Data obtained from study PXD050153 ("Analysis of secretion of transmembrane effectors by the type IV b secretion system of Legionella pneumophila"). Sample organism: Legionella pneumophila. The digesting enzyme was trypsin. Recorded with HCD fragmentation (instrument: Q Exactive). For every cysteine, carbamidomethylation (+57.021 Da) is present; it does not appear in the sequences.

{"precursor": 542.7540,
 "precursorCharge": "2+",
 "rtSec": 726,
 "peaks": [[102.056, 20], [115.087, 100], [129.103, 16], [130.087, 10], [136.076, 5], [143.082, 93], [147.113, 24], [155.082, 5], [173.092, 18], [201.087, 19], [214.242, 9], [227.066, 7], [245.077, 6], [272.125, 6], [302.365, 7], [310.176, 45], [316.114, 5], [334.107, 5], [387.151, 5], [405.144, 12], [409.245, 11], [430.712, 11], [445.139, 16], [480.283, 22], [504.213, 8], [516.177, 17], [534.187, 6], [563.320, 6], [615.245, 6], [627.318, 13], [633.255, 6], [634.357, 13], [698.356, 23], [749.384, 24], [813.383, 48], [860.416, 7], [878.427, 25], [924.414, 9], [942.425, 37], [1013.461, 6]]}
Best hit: AAEDAM(+15.99)AVYK
Certainty: firm, 99%
Mods: oxidation on M6
Formula: C46H73N11O17S
Theoretical neutral mass: 1083.4907 Da
Mass error: +2.6 ppm
Share of listed intensity explained: 87%
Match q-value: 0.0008
Protein: Outer membrane protein assembly factor BamD (comL, A0A128QRY2)
Residues: 235-244
Organism: Legionella pneumophila
Peak assignments:
| m/z | ion |
|---|---|
| 102.06 | E immonium |
| 115.09 | a(2) |
| 129.10 | y(1)-H2O |
| 130.09 | y(1)-NH3 |
| 136.08 | Y immonium |
| 143.08 | b(2) |
| 147.11 | y(1) |
| 173.09 | AE-CO internal |
| 201.09 | AE internal |
| 227.07 | ED-H2O internal |
| 245.08 | ED internal |
| 272.13 | b(3) |
| 310.18 | y(2) |
| 316.11 | AED internal |
| 334.11 | DAM(+15.99) internal |
| 387.15 | b(4) |
| 405.14 | DAM(+15.99)A internal |
| 409.25 | y(3) |
| 480.28 | y(4) |
| 563.32 | y(5)-CH4SO |
| 627.32 | y(5) |
| 634.36 | y(6)-CH4SO |
| 698.36 | y(6) |
| 749.38 | y(7)-CH4SO |
| 813.38 | y(7) |
| 878.43 | y(8)-CH4SO |
| 924.41 | y(8)-H2O |
| 942.43 | y(8) |
| 1013.46 | y(9) |